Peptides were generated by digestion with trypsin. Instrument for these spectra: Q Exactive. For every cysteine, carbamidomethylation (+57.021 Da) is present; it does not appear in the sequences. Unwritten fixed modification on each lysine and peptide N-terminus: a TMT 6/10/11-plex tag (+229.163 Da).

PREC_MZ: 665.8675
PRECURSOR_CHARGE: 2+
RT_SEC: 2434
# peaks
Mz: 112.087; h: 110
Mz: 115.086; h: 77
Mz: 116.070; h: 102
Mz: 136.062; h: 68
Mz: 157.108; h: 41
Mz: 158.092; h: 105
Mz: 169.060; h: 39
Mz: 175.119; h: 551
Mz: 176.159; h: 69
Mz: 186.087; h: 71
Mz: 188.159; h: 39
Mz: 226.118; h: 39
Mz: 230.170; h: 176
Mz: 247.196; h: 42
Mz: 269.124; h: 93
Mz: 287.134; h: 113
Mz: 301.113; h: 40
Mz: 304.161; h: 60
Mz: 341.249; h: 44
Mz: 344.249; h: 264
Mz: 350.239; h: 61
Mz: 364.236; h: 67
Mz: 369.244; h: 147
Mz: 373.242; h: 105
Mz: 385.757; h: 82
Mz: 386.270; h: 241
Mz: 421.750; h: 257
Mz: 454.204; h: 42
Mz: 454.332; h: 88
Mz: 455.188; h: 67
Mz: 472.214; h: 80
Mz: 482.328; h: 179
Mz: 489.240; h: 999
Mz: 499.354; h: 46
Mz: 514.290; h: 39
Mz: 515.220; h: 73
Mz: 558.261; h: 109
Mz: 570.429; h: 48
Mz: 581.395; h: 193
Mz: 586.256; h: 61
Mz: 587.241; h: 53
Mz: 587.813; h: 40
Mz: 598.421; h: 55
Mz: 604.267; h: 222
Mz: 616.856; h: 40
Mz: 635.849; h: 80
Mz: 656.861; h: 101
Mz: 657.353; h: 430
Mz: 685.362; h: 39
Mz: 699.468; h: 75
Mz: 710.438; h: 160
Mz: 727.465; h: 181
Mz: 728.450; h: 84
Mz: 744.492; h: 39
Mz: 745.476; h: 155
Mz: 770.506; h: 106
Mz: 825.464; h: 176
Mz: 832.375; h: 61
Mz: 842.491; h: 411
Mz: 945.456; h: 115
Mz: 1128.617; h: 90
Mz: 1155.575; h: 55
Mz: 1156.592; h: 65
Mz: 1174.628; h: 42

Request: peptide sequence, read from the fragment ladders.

The precursor, m/z 665.8675 with charge state 2+, has neutral mass 1329.720 Da.

The y series is read from the C-terminus and starts from water plus a proton (19.018):
y1 175.119: +156.101 = R
y2 304.161: +129.042 = E
y4 489.240: +185.079 = perhaps A + N, or G + Q (order unknown)
y5 604.267: +115.027 = a mass that would fit D
y7 832.375: +228.108 = perhaps D + L/I, or E + V, or M + P (order unknown)
y8 945.456: +113.081 = L/I
Remaining mass between the last y ion and MH+: 385.27 = R with the terminal +229.16

Reading from the N-terminal end, the b series starts at a proton (1.007):
b1 386.270: +385.263 = R with the terminal +229.16
b2 499.354: +113.084 = L/I
b3 598.421: +99.067 = V
b4 727.465: +129.044 = E
b5 842.491: +115.026 = a mass that would fit D

What the steps support is RLVE[gap 115.026][gap 185.079]ER; they leave the rest open. Leu and Ile weigh the same, so both are written L.

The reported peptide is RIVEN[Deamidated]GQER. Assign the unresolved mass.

- N[Deamidated]: calculated 115.027, observed 115.026
- GQ: calculated 185.080, observed 185.079
Peptide mass: 1329.720 Da (calculated).

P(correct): 99%
Assigned peaks:
- 175.119: y1 +R
- 304.161: y2 +E
- 489.240: y4 +GQ
- 604.267: y5 +N[Deamidated]
- 832.375: y7 +VE
- 945.456: y8 +I
- 386.270: b1 +R
- 499.354: b2 +I
- 598.421: b3 +V
- 727.465: b4 +E
- 364.236: b4^2
- 842.491: b5 +N[Deamidated]
- 421.750: b5^2
- 514.290: b7^2 +GQ
- 157.108: y1-H2O
- 158.092: y1-NH3
- 287.134: y2-NH3
- 472.214: y4-NH3
- 586.256: y5-H2O
- 587.241: y5-NH3
- 482.328: b2-NH3
- 581.395: b3-NH3
- 710.438: b4-NH3
- 825.464: b5-NH3
- 570.429: a3
- 699.468: a4
- 656.861: precursor-H2O^2
- 657.353: precursor-NH3^2
- 186.087: internal GQ
- 301.113: internal N[Deamidated]GQ
- 112.087: immonium R-NH3
- 230.170: tag ion